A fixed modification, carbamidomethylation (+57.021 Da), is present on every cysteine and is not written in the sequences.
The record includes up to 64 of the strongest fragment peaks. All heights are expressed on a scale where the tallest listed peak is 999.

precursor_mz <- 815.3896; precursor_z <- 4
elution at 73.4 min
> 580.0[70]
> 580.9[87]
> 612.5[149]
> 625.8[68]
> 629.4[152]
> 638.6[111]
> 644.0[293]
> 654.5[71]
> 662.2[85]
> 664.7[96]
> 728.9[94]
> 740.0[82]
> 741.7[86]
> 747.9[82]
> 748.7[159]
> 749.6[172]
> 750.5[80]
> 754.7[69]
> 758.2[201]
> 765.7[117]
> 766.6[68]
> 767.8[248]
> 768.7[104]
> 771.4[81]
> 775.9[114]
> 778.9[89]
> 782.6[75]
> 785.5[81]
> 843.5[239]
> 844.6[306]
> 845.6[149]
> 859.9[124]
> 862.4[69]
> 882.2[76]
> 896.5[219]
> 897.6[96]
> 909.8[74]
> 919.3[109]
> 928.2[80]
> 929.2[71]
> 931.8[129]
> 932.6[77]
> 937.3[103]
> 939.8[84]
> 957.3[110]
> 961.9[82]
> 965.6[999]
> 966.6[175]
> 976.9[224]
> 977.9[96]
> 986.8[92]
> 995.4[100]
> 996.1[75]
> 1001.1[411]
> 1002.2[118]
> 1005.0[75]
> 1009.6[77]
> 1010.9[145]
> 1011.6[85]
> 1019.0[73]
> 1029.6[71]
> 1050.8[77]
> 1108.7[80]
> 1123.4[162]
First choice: none found
Precursor neutral mass: 3257.529 Da

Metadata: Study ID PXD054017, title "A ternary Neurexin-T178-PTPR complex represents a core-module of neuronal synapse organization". The study covers Mus musculus and Rattus norvegicus. Recorded for this sample: material: brain membrane fraction; treatment: affinity purification with anti-NRX1-3; method: Orbitrap Elite, CID top10. The peptides result from digestion with trypsin. The fragmentation method was CID. MS2 resolution: low (0.5 m/z tolerance).